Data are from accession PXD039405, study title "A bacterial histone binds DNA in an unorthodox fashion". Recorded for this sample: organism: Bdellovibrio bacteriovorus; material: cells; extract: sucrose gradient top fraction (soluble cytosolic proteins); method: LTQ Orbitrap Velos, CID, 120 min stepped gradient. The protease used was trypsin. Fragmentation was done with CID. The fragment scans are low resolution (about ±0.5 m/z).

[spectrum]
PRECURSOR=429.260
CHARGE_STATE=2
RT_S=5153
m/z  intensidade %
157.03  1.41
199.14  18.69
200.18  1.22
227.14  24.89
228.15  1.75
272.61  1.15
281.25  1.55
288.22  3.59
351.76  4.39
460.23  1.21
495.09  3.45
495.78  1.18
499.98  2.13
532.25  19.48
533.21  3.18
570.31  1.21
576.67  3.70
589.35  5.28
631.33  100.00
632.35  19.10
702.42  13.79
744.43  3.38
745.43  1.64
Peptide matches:
- LLVDEIR, 99%
Formula: C38H68N10O12
Intensity explained: 82%
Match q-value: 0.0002
Protein: Protease SohB (B9G79_08230, A0A1Z3N7V7)
Organism: Bdellovibrio bacteriovorus
Order not fixed by the main ion series: D4-E5, I6-R7
Fragment annotation: 199.14 -> a2; 227.14 -> b2; 288.22 -> y2; 532.25 -> y4; 533.21 -> y4+i; 570.31 -> b5; 631.33 -> y5; 632.35 -> y5+i; 744.43 -> y6; 745.43 -> y6+i